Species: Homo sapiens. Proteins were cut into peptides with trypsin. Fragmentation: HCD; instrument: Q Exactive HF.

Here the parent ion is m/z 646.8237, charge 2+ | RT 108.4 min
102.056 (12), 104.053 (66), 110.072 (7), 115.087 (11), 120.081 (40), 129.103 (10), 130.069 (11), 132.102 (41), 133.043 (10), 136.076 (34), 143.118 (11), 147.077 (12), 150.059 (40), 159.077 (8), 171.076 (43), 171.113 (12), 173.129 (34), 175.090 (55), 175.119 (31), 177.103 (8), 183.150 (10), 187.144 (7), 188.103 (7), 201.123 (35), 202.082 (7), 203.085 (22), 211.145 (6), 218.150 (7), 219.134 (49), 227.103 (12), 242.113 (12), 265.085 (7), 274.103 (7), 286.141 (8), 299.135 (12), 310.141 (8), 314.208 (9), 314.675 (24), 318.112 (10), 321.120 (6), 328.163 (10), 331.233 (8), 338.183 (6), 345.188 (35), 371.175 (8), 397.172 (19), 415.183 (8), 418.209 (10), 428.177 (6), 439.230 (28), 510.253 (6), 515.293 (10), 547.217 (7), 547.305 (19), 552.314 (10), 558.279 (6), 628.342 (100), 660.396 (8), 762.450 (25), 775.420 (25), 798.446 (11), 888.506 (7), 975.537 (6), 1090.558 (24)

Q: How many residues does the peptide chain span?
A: 12 residues.

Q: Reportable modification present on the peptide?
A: No, none.

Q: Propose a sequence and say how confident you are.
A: MADSLDLSELAK
Conf.: firm

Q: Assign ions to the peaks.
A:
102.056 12 imm E
104.053 66 imm M
110.072 7 n/a
115.087 11 n/a
120.081 40 n/a
129.103 10 y1-18
130.069 11 n/a
132.102 41 n/a
133.043 10 n/a
136.076 34 n/a
143.118 11 n/a
147.077 12 n/a
150.059 40 n/a
159.077 8 n/a
171.076 43 n/a
171.113 12 n/a
173.129 34 n/a
175.090 55 a2
175.119 31 n/a
177.103 8 n/a
183.150 10 n/a
187.144 7 n/a
188.103 7 n/a
201.123 35 y2-17
202.082 7 n/a
203.085 22 b2
211.145 6 n/a
218.150 7 y2
219.134 49 n/a
227.103 12 n/a
242.113 12 n/a
265.085 7 n/a
274.103 7 ADS internal
286.141 8 n/a
299.135 12 n/a
310.141 8 n/a
314.208 9 y3-17
314.675 24 n/a
318.112 10 b3
321.120 6 n/a
328.163 10 n/a
331.233 8 y3
338.183 6 n/a
345.188 35 n/a
371.175 8 n/a
397.172 19 n/a
415.183 8 n/a
418.209 10 n/a
428.177 6 n/a
439.230 28 n/a
510.253 6 n/a
515.293 10 n/a
547.217 7 n/a
547.305 19 y5
552.314 10 n/a
558.279 6 n/a
628.342 100 n/a
660.396 8 y6
762.450 25 n/a
775.420 25 y7
798.446 11 n/a
888.506 7 y8
975.537 6 y9
1090.558 24 y10

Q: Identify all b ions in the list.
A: b2 and b3.

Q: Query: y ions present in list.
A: y2, y3, y5, y6, y7, y8, y9 and y10.